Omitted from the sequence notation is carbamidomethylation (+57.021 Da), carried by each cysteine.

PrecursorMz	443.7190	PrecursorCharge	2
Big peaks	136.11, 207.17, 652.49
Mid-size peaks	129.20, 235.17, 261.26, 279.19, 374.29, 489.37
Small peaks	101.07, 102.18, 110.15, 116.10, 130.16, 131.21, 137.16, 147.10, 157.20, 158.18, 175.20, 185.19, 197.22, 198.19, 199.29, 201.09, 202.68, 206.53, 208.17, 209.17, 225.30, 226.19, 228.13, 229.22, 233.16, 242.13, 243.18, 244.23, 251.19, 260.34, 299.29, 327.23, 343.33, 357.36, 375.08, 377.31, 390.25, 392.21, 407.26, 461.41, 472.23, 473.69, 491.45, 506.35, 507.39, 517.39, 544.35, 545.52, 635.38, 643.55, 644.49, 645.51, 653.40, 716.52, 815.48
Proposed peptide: AYYDLNK [99%]
Calculated monoisotopic mass: 885.4232 Da; Precursor mass error: +0.2 ppm; Bond coverage: 6 of 6; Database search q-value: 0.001; Protein: peptidylprolyl isomerase (DR_0071, Q9RY79); Species: Deinococcus radiodurans; Precursor neutral mass: 885.423 Da; Order taken from the database: none
Peaks accounted for:
136.11 → Y immonium
207.17 → a2
652.49 → y5
261.26 → y2
489.37 → y4
374.29 → y3
129.20 → y1-H2O
235.17 → b2
147.10 → y1
244.23 → y2-NH3
243.18 → y2-H2O
653.40 → y5 M+1
815.48 → y6
357.36 → y3-NH3
635.38 → y5-NH3

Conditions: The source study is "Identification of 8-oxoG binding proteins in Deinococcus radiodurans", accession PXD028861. Species: Deinococcus radiodurans R1 = ATCC 13939 = DSM 20539. The sample: strain: R1 (ATCC 13939); material: whole-cell lysate; genotype: wild type; treatment: 8-oxoG-modified RNA bait; medium: TGY; time: harvested at OD600 0.8; extract: RNA affinity pull-down eluate. Protease for the digest: trypsin. Dissociation method: HCD. Fragment tolerance: 0.5 m/z.